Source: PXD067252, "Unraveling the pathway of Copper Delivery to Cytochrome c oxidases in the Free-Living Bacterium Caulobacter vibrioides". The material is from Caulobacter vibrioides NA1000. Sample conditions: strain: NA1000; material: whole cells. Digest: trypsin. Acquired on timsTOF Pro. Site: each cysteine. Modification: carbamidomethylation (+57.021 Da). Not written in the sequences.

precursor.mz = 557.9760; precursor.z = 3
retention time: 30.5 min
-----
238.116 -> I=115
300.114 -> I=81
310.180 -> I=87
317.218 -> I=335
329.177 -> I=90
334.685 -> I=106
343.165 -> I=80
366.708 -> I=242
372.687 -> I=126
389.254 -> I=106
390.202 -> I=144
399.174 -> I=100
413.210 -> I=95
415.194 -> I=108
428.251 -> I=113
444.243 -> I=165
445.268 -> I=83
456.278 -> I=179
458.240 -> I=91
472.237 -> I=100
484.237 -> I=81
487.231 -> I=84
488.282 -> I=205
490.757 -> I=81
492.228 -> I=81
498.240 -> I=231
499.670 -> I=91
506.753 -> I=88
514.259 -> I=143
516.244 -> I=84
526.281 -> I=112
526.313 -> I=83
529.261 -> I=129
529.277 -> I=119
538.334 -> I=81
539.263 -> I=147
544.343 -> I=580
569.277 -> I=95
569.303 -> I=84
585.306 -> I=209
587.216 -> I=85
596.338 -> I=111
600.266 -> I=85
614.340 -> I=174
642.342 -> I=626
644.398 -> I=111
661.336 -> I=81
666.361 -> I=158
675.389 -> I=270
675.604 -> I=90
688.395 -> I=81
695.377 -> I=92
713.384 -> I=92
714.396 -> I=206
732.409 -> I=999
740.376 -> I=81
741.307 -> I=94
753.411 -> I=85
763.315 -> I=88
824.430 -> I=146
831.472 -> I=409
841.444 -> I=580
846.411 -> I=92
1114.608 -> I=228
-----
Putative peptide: LKDVDAAQVGMVQVAK (confident)
Chemical formula: C72H126N20O23S
Calculated monoisotopic mass: 1670.9025 Da
Mass error: +2.2 ppm
Bond coverage: 9 of 15
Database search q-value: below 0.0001
Species: Caulobacter vibrioides
Order taken from the database: L1-V4, D5-A6, V14-K16
Matched peaks: 732.409 is y7, 642.342 is b6, 544.343 is y5, 841.444 is b8, 831.472 is y8, 317.218 is y3, 675.389 is y6, 366.708 is y7++, 456.278 is b4, 824.430 is b8-NH3, 428.251 is y4-NH3, 695.377 is b7-H2O, 713.384 is b7, 458.240 is internal-MVQV, 445.268 is y4, 490.757 is b10-NH3++